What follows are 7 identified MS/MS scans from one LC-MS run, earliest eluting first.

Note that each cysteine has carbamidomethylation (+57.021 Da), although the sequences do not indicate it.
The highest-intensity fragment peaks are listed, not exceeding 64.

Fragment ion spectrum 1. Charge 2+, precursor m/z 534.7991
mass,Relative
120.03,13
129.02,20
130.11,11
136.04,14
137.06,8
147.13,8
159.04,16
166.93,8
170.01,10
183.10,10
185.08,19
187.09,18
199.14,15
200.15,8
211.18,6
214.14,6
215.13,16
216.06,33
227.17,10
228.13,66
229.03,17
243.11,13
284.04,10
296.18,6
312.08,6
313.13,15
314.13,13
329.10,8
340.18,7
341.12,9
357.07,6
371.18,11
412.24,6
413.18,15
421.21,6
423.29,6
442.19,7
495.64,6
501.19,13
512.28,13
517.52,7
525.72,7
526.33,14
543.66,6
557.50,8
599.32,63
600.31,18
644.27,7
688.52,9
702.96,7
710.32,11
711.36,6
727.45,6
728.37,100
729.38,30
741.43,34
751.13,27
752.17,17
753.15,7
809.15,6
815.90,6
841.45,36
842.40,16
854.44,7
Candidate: ALRKGGHDSK (very strong)
Formula: C44H77N17O14
Theoretical neutral mass: 1067.5836 Da
Explained intensity: 22%
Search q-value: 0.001
Assigned peaks: y1 = 147.13, y7 = 728.37, b2 = 185.08, b3 = 341.12, y1-H2O = 129.02, y7-H2O = 710.32, a3 = 313.13, y7 iso1 = 729.38

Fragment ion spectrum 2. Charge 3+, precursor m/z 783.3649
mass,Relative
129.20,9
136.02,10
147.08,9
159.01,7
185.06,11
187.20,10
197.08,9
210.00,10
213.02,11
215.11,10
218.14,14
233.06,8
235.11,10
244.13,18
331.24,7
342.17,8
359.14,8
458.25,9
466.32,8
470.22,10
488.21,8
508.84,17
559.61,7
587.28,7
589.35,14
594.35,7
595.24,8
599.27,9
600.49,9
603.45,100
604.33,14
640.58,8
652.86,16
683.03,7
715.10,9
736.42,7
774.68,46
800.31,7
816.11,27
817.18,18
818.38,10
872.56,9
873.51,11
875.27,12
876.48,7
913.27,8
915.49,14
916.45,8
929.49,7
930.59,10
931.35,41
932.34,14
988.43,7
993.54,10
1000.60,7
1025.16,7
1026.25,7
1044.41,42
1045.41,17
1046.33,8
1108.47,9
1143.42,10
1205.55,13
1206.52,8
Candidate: IDDKDDDGGIVPDEQEEFIAK (very strong)
Formula: C100H154N24O41
Theoretical neutral mass: 2347.0703 Da
Explained intensity: 46%
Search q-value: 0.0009
Assigned peaks: y1 = 147.08, y2 = 218.14, y3 = 331.24, y6 = 736.42, y8 = 993.54, y9 = 1108.47, y10 = 1205.55, y10++ = 603.45, y11++ = 652.86, b5 = 587.28, b9 = 931.35, b9++ = 466.32, b10 = 1044.41, b11 = 1143.42, y5-H2O = 589.35, y10-H2O++ = 594.35, y16-H2O++ = 872.56, b7-NH3 = 800.31, b9-H2O = 913.27, b18-H2O++ = 1000.60, b9 iso1 = 932.34, b10 iso1 = 1045.41, y10 iso1 = 1206.52

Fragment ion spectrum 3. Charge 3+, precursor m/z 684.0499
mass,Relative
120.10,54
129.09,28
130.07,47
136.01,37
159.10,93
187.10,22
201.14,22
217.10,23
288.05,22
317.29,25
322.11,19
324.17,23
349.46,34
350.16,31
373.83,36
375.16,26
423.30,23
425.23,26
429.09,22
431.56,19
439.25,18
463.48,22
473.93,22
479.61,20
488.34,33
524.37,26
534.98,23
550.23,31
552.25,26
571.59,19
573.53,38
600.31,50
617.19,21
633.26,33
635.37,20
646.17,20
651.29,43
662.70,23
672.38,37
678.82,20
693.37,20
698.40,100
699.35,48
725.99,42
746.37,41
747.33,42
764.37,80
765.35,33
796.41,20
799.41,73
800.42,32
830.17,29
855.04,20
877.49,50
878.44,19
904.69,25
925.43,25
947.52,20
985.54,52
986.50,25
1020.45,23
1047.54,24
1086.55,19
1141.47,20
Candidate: NAHNITLISTWTPLLVEK (very strong)
Formula: C94H152N24O27
Theoretical neutral mass: 2049.1259 Da
Explained intensity: 49%
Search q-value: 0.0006
Assigned peaks: y3 = 375.16, y4 = 488.34, y6 = 698.40, y7 = 799.41, y8 = 985.54, y9 = 1086.55, y17+++ = 646.17, b5 = 550.23, b6 = 651.29, b7 = 764.37, b8 = 877.49, b8++ = 439.25, y1-H2O = 129.09, b6-H2O = 633.26, b7-H2O = 746.37, b7-NH3 = 747.33, b9-H2O++ = 473.93, b10-H2O = 1047.54, b10-H2O++ = 524.37, Imm-W = 159.10, y6 iso1 = 699.35, b7 iso1 = 765.35, y7 iso1 = 800.42, b8 iso1 = 878.44, y8 iso1 = 986.50

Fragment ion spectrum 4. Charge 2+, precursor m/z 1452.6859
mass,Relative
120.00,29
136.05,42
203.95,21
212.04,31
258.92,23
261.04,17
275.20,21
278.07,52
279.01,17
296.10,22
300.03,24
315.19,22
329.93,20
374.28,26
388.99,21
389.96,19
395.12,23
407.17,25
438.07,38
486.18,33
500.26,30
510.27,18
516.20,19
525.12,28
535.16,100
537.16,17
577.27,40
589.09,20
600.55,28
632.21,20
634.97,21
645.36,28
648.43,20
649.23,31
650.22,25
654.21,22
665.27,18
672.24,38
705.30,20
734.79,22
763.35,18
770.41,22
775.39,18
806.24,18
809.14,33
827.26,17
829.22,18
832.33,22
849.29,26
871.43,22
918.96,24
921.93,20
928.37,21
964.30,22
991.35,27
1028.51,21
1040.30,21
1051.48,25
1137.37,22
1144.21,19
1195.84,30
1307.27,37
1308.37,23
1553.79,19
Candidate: YNEFEGSPNSLLFVLGSSNAENPYQK (strong)
Formula: C130H190N32O44
Theoretical neutral mass: 2903.3614 Da
Explained intensity: 36%
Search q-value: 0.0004
Assigned peaks: y2 = 275.20, y3 = 438.07, y4 = 535.16, y5 = 649.23, y7 = 849.29, y10 = 1137.37, y12 = 1307.27, y14 = 1553.79, b2 = 278.07, b3 = 407.17, b7 = 827.26, y5-NH3 = 632.21, y7-NH3 = 832.33, b2-NH3 = 261.04, b3-H2O = 388.99, b4-NH3 = 537.16, b5-H2O = 665.27, b7-H2O = 809.14, Imm-F = 120.00, y12 iso1 = 1308.37

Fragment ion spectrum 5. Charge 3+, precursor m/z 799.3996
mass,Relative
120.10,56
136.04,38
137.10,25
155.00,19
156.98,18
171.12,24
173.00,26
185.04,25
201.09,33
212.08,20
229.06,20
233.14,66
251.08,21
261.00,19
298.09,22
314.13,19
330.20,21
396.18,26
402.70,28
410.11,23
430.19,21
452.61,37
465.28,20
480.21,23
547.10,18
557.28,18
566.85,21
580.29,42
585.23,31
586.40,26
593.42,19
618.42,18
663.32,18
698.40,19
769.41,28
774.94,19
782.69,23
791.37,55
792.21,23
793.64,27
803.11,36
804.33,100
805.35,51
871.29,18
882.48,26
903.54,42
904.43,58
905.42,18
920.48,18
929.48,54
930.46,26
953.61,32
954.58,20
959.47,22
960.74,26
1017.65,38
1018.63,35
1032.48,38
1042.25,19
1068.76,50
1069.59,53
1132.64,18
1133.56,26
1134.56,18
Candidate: LHDPAEQILDMTEVPNLFADK (very strong)
Formula: C106H166N26O35S
Theoretical neutral mass: 2395.1730 Da
Explained intensity: 44%
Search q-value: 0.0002
Assigned peaks: y4 = 480.21, y5 = 593.42, y7 = 804.33, y7++ = 402.70, y8 = 903.54, y9 = 1032.48, y10 = 1133.56, b2 = 251.08, b6 = 663.32, b7 = 791.37, b7++ = 396.18, b8 = 904.43, b9 = 1017.65, b10 = 1132.64, b10++ = 566.85, b2-H2O = 233.14, b8++ or y8++ = 452.61, precursor-H2O+++ = 793.64, Imm-F = 120.10, b7 iso1 = 792.21, y7 iso1 = 805.35, b8 iso1 = 905.42, y10 iso1 = 1134.56

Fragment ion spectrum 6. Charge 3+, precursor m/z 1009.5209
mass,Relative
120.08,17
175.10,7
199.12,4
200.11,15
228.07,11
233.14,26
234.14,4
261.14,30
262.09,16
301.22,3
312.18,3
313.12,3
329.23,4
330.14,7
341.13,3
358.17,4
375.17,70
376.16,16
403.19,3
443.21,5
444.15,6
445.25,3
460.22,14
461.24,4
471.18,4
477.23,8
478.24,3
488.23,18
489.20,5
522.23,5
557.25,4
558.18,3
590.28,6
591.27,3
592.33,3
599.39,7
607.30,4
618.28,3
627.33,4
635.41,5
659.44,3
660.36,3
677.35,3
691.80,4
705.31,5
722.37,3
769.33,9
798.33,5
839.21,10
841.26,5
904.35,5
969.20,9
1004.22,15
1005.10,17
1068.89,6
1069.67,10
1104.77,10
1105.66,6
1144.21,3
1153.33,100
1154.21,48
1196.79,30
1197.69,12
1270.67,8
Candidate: LFNLFSPAEAMEFFEANEIARPITIR (very strong)
Formula: C140H212N34O39S
Theoretical neutral mass: 3025.5372 Da
Explained intensity: 58%
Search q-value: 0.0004
Assigned peaks: y1 = 175.10, y5 = 599.39, y11++ = 627.33, y14++ = 839.21, y16++ = 969.20, y19++ = 1104.77, y20++ = 1153.33, y20+++ = 769.33, y21++ = 1196.79, b2 = 261.14, b3 = 375.17, b4 = 488.23, b5 = 635.41, b6 = 722.37, b3-NH3 = 358.17, b4-NH3 = 471.18, b5-NH3 = 618.28, b6-NH3 = 705.31, a2 = 233.14, a4 = 460.22, Imm-F = 120.08, b3 iso1 = 376.16, b4 iso1 = 489.20

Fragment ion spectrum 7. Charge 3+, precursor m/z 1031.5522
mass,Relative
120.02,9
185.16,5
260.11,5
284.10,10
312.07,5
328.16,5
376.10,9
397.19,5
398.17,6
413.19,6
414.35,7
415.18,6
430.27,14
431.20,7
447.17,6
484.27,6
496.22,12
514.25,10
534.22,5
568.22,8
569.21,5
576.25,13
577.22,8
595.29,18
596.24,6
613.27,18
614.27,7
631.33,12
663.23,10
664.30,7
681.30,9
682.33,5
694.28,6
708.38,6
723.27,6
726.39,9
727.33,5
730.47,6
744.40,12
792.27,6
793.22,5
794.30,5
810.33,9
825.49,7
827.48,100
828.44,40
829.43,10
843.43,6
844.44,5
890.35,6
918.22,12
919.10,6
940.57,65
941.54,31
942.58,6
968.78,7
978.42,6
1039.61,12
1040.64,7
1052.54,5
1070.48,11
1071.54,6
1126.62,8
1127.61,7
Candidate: ESITTVIVNLSPYDAEFSSVLPSNVGLIK (very strong)
Formula: C140H226N32O46
Theoretical neutral mass: 3091.6329 Da
Explained intensity: 60%
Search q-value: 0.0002
Assigned peaks: y2 = 260.11, y4 = 430.27, y7 = 730.47, y8 = 827.48, y8++ = 414.35, y9 = 940.57, y10 = 1039.61, y11 = 1126.62, b6 = 631.33, b7 = 744.40, b8 = 843.43, b10 = 1070.48, b3-H2O = 312.07, b5-H2O = 514.25, b6-H2O = 613.27, b7-H2O = 726.39, b8-H2O = 825.49, b10-H2O = 1052.54, Imm-F = 120.02, b6-H2O iso1 = 614.27, b7-H2O iso1 = 727.33, y8 iso1 = 828.44, y9 iso1 = 941.54, y10 iso1 = 1040.64, b10 iso1 = 1071.54, y11 iso1 = 1127.61

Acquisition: The sample was sourced from Saccharomyces cerevisiae. Recorded for this sample: material: chromatin fraction. The proteins underwent trypsin digestion. Instrument: Orbitrap Fusion (fragmentation by HCD). Fragment tolerance: 0.5 m/z.